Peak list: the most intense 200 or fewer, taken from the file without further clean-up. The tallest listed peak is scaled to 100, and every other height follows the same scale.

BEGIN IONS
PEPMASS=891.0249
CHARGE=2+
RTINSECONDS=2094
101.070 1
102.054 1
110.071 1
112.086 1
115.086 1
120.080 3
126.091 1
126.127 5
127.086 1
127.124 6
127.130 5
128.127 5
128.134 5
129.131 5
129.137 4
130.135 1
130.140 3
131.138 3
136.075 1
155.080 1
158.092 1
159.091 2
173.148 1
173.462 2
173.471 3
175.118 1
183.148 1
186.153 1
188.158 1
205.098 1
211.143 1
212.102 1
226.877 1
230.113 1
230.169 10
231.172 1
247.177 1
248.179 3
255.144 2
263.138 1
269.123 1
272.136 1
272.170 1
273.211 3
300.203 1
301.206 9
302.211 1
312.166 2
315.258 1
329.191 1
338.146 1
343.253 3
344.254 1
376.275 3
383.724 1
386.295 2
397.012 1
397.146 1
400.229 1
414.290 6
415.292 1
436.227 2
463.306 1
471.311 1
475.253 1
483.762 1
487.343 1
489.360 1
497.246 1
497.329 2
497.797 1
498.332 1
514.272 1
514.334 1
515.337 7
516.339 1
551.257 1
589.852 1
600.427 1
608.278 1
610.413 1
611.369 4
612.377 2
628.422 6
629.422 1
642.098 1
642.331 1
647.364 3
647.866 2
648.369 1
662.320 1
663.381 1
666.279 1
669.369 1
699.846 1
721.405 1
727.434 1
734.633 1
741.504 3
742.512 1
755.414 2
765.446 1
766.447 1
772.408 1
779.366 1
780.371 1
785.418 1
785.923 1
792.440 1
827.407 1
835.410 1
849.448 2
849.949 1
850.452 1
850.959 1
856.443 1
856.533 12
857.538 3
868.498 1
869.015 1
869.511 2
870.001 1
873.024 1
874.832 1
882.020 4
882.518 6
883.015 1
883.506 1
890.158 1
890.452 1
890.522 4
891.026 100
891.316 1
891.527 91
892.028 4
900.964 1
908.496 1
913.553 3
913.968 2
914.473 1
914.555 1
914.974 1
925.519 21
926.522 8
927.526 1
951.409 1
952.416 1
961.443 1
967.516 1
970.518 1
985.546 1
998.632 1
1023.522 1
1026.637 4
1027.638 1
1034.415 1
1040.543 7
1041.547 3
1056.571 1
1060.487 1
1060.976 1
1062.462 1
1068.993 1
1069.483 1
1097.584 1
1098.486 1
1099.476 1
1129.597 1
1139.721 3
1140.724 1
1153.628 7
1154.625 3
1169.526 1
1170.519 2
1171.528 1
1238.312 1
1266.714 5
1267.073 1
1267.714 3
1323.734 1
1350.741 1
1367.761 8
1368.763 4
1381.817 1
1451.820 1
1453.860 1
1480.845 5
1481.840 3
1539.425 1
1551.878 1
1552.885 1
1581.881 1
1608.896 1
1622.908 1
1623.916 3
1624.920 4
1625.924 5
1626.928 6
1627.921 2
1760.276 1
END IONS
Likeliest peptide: [TMT6plex]-ALTLLDGLIQNAGPR
Match confidence: very high
Not ruled out: none found
Calculated mass: 1780.0410 Da | Precursor mass error: -3.2 ppm | Share of listed intensity explained: 76% | Cleavages seen: 14 of 14 | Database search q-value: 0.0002 | From protein: VHS domain-containing protein (CTHT_0044250, G0S921) | Location: 67-81 | Neutral mass: 1780.035 Da | Residues whose order the peaks leave open: none
Annotation: 891.03 = parent++ | 891.53 = parent++ 13C | 925.52 = y9 | 856.53 = b6 | 230.17 = cleaved tag | 301.21 = b1 | 1367.76 = y13 | 926.52 = y9 13C | 515.34 = b3 | 1153.63 = y11 | 1040.54 = y10 | 414.29 = b2 | 127.12 = tag reporter | 882.52 = parent-NH3++ | 628.42 = b4 | 128.13 = tag reporter | 127.13 = tag reporter | 1266.71 = y12 | 126.13 = tag reporter | 1480.85 = y14 | 128.13 = tag reporter | 129.13 = tag reporter | 129.14 = tag reporter | 892.03 = parent++ 13C2 | 1026.64 = b8 | 1368.76 = y13 13C | 882.02 = parent-H2O++ | 131.14 = tag reporter | 1481.84 = y14 13C | 1041.55 = y10 13C | 130.14 = tag reporter | 913.55 = b7 | 857.54 = b6 13C | 1154.63 = y11 13C | 1267.71 = y12 13C | 741.50 = b5 | 273.21 = a1 | 1139.72 = b9 | 386.30 = a2 | 255.14 = y2-NH3 | 497.33 = b3-H2O | 312.17 = y3-NH3 | 755.41 = y7 | 642.33 = y6 | 497.25 = y5-NH3 | 329.19 = y3 | 175.12 = y1 | 1140.72 = b9 13C | 516.34 = b3 13C | 1027.64 = b8 13C | 868.50 = y8 | 1381.82 = b11 | 1023.52 = y10-NH3 | 629.42 = b4 13C | 101.07 = imm. Q | 610.41 = b4-H2O | 127.09 = int GP-CO | 231.17 = cleaved tag 13C | 600.43 = a4 | 487.34 = a3 | 415.29 = b2 13C | 914.56 = b7 13C | 742.51 = b5 13C | 883.02 = parent-NH3++ 13C | 514.27 = y5 | 158.09 = y1-NH3 | 155.08 = int GP | 1350.74 = y13-NH3 | 908.50 = y9-NH3 | 302.21 = b1 13C | 400.23 = y4 | 130.14 = tag reporter | 112.09 = imm. R-NH3 | 927.53 = y9 13C2 | 498.33 = b3-H2O 13C | 272.17 = y2

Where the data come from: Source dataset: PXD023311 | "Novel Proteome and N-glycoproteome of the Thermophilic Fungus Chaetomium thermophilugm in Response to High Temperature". Derived from Thermochaetoides thermophila. Conditions of this sample: strain: CGMCC 3.17990; material: mycelium; medium: CCM medium; time: 3 days growth; temperature: 30, 50 and 55 °C mixed in one TMT set; fraction: 14. The proteins had been digested by trypsin. Note that the data were acquired on Q Exactive Plus with HCD fragmentation.